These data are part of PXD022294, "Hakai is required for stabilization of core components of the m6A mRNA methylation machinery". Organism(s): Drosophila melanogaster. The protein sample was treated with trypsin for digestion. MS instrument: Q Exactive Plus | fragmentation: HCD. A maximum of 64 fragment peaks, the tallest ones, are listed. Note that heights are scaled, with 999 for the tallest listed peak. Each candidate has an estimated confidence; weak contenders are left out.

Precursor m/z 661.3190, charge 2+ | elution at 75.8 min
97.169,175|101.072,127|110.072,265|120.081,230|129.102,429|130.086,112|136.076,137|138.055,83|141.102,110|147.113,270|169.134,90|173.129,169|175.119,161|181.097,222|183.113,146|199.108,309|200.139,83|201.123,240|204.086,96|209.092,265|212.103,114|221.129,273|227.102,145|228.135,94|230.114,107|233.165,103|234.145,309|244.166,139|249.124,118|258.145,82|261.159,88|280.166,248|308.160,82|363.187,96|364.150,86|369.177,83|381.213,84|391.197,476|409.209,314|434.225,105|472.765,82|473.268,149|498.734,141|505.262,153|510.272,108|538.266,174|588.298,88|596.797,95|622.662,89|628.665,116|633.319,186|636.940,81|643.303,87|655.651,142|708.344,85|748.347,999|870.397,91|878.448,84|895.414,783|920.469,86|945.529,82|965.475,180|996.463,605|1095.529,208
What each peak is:
- y1, 147.113
- y2, 234.145
- y3, 363.187
- y4, 434.225
- y5, 505.262
- y6, 633.319
- y7, 748.347
- y8, 895.414
- y9, 996.463
- y9++, 498.734
- y10, 1095.529
- y11++, 596.797
- b2, 227.102
- y1-H2O, 129.102
- y1-NH3, 130.086
- b2-H2O, 209.092
- b3-H2O, 308.160
- b4-H2O, 409.209
- b8-H2O, 870.397
- a2, 199.108
- int(VT-CO), 173.129
- int(VT-H2O), 183.113
- int(VT), 201.123
- int(TF-CO), 221.129
- int(TF), 249.124
- int(TFD), 364.150
- immonium Q, 101.072
- immonium F, 120.081
Peptide candidates:
1) EPVTFDQAAESK [99%]
Modified residues: none
Calculated mass: 1320.6198 Da
Precursor error: +2.8 ppm
Share of listed intensity explained: 60%
Bond coverage: 11 of 11
Protein match: Short stop, isoform H (shot, A1Z9J3)
Protein positions: 4706-4717
Taxon: Drosophila melanogaster
Order not shown by the fragments: none